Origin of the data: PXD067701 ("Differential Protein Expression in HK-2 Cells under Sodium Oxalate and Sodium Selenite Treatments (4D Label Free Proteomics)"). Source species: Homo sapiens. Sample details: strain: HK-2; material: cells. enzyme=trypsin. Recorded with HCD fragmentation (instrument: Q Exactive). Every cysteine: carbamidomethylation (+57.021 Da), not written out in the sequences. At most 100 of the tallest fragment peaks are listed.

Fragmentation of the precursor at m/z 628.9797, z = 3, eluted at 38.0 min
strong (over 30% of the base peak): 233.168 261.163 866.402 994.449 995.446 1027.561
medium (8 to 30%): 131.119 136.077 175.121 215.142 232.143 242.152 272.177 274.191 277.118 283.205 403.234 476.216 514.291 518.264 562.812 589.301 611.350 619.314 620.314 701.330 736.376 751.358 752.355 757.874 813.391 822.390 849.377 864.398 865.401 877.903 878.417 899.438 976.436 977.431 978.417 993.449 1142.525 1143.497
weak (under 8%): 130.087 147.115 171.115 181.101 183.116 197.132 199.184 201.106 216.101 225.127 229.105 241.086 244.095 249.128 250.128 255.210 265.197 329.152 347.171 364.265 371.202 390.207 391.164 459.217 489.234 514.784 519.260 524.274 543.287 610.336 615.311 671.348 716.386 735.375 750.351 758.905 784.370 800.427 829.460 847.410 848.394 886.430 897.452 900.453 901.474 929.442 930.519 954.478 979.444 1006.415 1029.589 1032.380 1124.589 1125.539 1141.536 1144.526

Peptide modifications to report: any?
None.

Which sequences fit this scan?
LQELGDSDKYFIEDGR (near certain)

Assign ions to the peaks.
y1 at 175.121 | y2 at 232.143 | y6 at 736.376 | y7 at 899.438 | y14^2 at 822.390 | b2 at 242.152 | y12^2 at 701.330 | Imm-Y at 136.077 | y5 at 589.301 | y13^2 at 757.874 | y15-NH3^2 at 877.903 | y4 at 476.216 | y14-H2O^2 at 813.391 | b2-NH3 at 225.127 | b5-NH3 at 524.274 | y9-NH3 at 1125.539 | y3 at 347.171

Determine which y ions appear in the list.
y1, y2, y3, y4, y5, y6, y7, y12, y13 and y14.

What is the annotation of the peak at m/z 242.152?
That peak, m/z 242.152, is b2: the first 2 residues (LQ), charge 1+.